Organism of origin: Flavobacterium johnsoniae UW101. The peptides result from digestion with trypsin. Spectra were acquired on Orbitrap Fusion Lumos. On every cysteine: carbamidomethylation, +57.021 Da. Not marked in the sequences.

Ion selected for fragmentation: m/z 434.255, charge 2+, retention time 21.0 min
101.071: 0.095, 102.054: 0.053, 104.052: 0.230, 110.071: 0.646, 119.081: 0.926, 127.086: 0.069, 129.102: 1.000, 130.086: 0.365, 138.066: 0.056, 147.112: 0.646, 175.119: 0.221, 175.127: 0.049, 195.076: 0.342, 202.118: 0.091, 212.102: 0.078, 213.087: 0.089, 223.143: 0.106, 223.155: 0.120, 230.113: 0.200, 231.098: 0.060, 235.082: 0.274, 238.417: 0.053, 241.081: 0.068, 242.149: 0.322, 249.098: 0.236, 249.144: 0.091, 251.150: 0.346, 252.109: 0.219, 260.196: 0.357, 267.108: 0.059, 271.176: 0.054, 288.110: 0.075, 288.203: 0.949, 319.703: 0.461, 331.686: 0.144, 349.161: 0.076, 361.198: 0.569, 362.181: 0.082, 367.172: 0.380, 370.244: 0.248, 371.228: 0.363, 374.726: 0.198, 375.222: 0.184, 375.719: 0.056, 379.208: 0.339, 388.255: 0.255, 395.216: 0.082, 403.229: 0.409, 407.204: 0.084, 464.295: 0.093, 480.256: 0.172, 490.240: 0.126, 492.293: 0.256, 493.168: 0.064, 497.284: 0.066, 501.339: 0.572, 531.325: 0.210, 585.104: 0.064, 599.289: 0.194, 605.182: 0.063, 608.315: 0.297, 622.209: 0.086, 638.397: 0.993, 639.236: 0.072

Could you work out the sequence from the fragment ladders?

Charge 2+ and m/z 434.255 put the neutral mass of the precursor at 866.495 Da.

From a start of water plus a proton (19.018), the y ions read from the C-terminal end:
y1 147.112: +128.094 = K
y2 260.196: +113.084 = L/I
y3 388.255: +128.059 = Q
y4 501.339: +113.084 = L/I
y5 638.397: +137.058 = H
From the final y ion to the full peptide (MH+): 229.11 = maybe Q + T; order not shown

Reading the b ions from the N-terminus, with a proton (1.007) as the start:
b2 230.113: +229.106 = maybe Q + T; order not shown
b3 367.172: +137.059 = H
b4 480.256: +113.084 = L/I
b5 608.315: +128.059 = Q
Remainder from the last b ion to MH+ minus water: 241.18 = maybe K + L/I; order not shown

That gives [229.106]HLQLK; these steps do not settle the rest. Read L as L or I.

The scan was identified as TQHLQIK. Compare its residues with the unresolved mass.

The gap of 229.106 is TQ, calculated 229.106.
Peptide mass: 866.497 Da (calculated).

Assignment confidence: near certain, 99%
Fragment matches: 129.102 -> y1-H2O; 638.397 -> y5; 110.071 -> imm. H; 147.112 -> y1; 501.339 -> y4; 319.703 -> y5²⁺; 367.172 -> b3; 130.086 -> y1-NH3; 371.228 -> y3-NH3; 260.196 -> y2; 251.150 -> int HL; 379.208 -> int QHL; 242.149 -> int LQ; 608.315 -> b5; 492.293 -> int HLQI; 388.255 -> y3; 370.244 -> y3-H2O; 230.113 -> b2; 375.222 -> y6-NH3²⁺; 480.256 -> b4; 223.155 -> int HL-CO; 101.071 -> imm. Q; 202.118 -> a2; 213.087 -> b2-NH3; 212.102 -> b2-H2O; 349.161 -> b3-H2O